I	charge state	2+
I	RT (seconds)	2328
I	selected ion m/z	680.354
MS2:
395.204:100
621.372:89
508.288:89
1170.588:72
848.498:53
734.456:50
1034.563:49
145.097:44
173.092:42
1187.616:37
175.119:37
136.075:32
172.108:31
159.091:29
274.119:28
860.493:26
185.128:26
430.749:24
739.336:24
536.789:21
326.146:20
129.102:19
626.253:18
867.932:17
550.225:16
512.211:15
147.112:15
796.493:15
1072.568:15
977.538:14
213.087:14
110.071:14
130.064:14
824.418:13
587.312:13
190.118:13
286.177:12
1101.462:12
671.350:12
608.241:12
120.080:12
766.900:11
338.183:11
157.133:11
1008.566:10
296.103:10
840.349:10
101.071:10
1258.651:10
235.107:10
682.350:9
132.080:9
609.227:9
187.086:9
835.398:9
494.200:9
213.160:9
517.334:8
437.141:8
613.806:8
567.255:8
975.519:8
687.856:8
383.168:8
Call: TAH(ox)GENLLLGYR (confidence 90%)
Modifications: oxidation on H3; Intensity explained: 62%; Backbone bonds with an ion: 11 of 11; Observed mass: 1358.693 Da; Stretches of unproven order: none
Peak identities:
- 110.071: H immonium
- 136.075: Y immonium
- 145.097: a2
- 173.092: b2
- 175.119: y1
- 326.146: b3
- 338.183: y2
- 383.168: b4
- 395.204: y3
- 494.200: b5-H2O
- 508.288: y4
- 512.211: b5
- 608.241: b6-H2O
- 609.227: b6-NH3
- 621.372: y5
- 626.253: b6
- 671.350: parent-H2O^2
- 734.456: y6
- 739.336: b7
- 835.398: b8-NH3
- 848.498: y7
- 977.538: y8
- 1034.563: y9
- 1170.588: y10-NH3
- 1187.616: y10
- 1258.651: y11

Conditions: The sample material stems from Prevotella intermedia ATCC 25611 = DSM 20706. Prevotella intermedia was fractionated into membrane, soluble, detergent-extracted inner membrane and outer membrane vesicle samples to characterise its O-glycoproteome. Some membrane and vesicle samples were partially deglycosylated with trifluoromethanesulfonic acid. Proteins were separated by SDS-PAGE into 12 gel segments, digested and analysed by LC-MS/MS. Experimental condition: strain: ATCC 25611. Protease: trypsin. MS/MS acquired on Orbitrap Fusion Lumos.